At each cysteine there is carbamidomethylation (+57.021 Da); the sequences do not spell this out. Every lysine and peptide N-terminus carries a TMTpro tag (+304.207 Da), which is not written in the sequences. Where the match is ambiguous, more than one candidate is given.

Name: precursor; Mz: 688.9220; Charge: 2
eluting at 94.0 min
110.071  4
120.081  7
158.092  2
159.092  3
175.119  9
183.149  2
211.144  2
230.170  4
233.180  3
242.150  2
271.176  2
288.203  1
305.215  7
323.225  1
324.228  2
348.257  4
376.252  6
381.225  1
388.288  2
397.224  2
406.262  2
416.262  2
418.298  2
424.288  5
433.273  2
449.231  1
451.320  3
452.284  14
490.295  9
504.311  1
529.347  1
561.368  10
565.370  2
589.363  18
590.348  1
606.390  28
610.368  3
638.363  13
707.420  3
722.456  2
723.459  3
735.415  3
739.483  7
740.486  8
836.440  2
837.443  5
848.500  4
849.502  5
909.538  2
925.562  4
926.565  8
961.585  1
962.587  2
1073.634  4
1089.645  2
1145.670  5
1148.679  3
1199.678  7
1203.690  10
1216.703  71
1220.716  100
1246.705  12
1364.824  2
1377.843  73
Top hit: FWPIIQIR
Probability: 0.99
PTMs: only the fixed ones | Matched intensity: 18% | Bond coverage: 7 of 7 | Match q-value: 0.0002 | Neutral mass: 1375.829 Da | Order not shown by the fragments: none
Labelled peaks: b1 (452.284), b2 (638.363), y1 (175.119), y6 (739.483), F immonium (120.081), intact tag (305.215), a1 (424.288), b4 (848.500), y7 (925.562), b3 (735.415), a3 (707.420), W immonium (159.092), a2 (610.368), b6 (1089.645), y1-17 (158.092), y6-17 (722.456), y2-17 (271.176), y3 (416.262), y4 (529.347), b5 (961.585), y2 (288.203)

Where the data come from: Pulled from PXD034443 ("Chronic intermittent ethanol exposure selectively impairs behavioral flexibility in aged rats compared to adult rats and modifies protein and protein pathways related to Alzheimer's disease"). Source organism: Rattus norvegicus. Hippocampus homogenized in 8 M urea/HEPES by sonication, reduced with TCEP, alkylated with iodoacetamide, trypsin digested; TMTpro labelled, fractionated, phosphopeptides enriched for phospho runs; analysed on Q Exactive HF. The sample: material: hippocampus; time: aged (70 weeks old at start); tmt mix: ethanol gavage and water gavage rats; fraction: 6. Protease used: trypsin. Note that the instrument was Q Exactive HF.